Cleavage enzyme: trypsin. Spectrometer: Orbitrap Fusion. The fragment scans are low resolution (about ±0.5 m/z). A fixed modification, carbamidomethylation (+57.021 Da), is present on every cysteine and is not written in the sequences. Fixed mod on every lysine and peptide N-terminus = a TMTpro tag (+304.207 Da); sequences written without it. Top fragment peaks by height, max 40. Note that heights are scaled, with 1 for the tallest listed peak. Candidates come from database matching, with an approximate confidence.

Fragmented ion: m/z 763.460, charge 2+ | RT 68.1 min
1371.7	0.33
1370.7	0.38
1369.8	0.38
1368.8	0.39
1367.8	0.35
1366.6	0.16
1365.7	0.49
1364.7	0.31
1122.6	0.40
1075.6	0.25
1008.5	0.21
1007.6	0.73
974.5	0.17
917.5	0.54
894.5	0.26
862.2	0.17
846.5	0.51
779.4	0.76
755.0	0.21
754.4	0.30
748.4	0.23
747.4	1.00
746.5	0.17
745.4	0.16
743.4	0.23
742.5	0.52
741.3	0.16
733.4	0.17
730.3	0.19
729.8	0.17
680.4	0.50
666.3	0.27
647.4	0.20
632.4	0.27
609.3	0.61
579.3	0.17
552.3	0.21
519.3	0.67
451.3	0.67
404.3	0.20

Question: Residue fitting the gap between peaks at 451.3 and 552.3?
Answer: The gap equals 101.0 and corresponds to threonine (T), which has a residue mass of 101.0.

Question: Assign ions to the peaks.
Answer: 451.3 -> y1 +K | 552.3 -> y2 +T | 609.3 -> y3 +G | 680.4 -> y4 +A | 779.4 -> y5 +V | 894.5 -> y6 +D | 1007.6 -> y7 +L | 1122.6 -> y8 +D | 404.3 -> b1 +V | 519.3 -> b2 +D | 632.4 -> b3 +L | 747.4 -> b4 +D | 846.5 -> b5 +V | 917.5 -> b6 +A | 974.5 -> b7 +G | 1075.6 -> b8 +T | 754.4 -> precursor-H2O++ | 748.4 -> b4 isotope | 1008.5 -> y7 isotope

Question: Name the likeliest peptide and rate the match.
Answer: VDLDVAGTK (0.99)